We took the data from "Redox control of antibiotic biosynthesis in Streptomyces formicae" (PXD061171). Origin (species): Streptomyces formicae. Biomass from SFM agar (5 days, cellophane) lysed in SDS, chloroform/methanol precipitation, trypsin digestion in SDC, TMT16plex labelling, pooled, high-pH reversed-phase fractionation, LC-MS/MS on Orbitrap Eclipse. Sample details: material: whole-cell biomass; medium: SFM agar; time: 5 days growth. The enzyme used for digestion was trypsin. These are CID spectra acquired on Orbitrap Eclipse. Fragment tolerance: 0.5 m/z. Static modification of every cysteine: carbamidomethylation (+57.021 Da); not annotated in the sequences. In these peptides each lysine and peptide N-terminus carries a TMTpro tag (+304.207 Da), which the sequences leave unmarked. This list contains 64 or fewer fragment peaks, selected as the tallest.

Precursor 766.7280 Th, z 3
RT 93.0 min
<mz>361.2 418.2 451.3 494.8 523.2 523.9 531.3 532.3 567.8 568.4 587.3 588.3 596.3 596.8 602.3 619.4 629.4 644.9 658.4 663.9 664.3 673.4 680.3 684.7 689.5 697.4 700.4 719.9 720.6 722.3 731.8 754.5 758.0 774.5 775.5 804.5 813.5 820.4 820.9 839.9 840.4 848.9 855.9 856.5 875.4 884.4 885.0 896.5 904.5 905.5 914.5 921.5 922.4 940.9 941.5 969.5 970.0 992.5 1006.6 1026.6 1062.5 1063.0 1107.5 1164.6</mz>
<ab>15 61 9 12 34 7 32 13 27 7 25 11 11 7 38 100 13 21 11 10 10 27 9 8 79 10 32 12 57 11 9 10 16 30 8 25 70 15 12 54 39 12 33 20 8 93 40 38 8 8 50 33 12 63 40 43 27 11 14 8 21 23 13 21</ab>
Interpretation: VDAVDTTGAGDAFTAALGWR (very strong)
Calculated mass: 2297.1613 Da
Mass error: +0.4 ppm
Intensity explained: 53%
Bond coverage: 13 of 19
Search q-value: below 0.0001
Source protein: Ribokinase (rbsK, A0A291QIF6)
Protein positions: 247-266
Measured neutral mass: 2297.162 Da
Order not fixed by the main ion series: V1-T6, G8-A9
Assigned peaks: {"b16++": 884.4, "b4+ or b12++": 689.5, "b14++": 813.5, "b17++": 940.9, "y3+": 418.2, "b15-H2O++": 839.9, "b18++": 969.5, "y5+": 602.3, "y8+": 921.5, "y4+": 531.3, "y7+": 774.5, "y6+": 673.4, "b10-H2O++": 587.3, "b5+ or b14-H2O++": 804.5, "b19++": 1063.0, "b11-H2O++": 644.9, "y11+": 1164.6, "y2+": 361.2, "b7+": 1006.6, "y4+ isotope": 532.3, "y10+": 1107.5, "b15++": 848.9, "y8+ isotope": 922.4, "b10++": 596.3, "y9+": 992.5, "y14++": 697.4, "b6+": 905.5, "y8-NH3+": 904.5, "b16-H2O++": 875.4, "y7+ isotope": 775.5}